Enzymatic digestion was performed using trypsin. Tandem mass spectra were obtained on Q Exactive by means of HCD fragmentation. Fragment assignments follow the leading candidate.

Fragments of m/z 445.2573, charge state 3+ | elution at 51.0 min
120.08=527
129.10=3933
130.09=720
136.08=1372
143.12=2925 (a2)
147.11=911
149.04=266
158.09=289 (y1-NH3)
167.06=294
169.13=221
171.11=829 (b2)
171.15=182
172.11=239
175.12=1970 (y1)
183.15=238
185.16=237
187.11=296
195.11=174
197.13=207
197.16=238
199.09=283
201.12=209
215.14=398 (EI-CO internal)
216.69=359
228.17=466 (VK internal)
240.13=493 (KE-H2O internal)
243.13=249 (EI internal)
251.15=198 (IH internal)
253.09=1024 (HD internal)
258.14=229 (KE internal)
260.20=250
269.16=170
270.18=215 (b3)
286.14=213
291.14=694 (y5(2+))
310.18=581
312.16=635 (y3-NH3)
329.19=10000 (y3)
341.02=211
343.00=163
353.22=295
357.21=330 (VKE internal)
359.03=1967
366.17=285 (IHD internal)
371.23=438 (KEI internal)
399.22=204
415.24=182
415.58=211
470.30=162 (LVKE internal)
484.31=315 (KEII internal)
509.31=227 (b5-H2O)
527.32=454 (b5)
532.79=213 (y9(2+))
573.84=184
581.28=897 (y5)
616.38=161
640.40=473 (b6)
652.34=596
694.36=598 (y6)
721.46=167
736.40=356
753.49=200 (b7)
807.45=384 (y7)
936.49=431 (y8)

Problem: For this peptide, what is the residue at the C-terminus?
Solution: R, arginine.

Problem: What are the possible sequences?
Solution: GLVKEIIHDPGR (confidence 0.99)

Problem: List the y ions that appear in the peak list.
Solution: y1, y3, y5, y6, y7, y8 and y9.

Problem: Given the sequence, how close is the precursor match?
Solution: The calculated m/z comes out at 445.2577, for an error of -1.0 ppm.

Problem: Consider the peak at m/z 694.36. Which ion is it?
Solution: For m/z 694.36, the assignment is y6: the last 6 residues (IHDPGR), charge 1+.

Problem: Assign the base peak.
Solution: m/z 329.19 represents y3, namely the last 3 residues (PGR), charge 1+.